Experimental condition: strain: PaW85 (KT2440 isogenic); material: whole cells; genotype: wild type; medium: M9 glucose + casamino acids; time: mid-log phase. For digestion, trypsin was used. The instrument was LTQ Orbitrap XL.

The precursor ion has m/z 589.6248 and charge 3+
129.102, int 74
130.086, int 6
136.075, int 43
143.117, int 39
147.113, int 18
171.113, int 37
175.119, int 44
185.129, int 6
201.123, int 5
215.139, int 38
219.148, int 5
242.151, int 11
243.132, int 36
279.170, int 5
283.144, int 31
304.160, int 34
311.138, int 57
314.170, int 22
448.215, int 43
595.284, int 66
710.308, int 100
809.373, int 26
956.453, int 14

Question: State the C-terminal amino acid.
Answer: Arginine, written R.

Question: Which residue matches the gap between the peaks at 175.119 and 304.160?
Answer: That is a gap of 129.041, so it matches glutamate (E) (residue mass 129.043).

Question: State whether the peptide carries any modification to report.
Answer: No modification to report.

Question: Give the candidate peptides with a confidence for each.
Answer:
- IEPSLEAAFVDFGSER (prob. 0.99)

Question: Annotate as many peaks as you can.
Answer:
y1: 175.119
int SL: 201.123
a2: 215.139
b2: 243.132
y2: 304.160
int LEA: 314.170
y4: 448.215
y5: 595.284
y6: 710.308
y7: 809.373
y8: 956.453

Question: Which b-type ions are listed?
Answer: b2.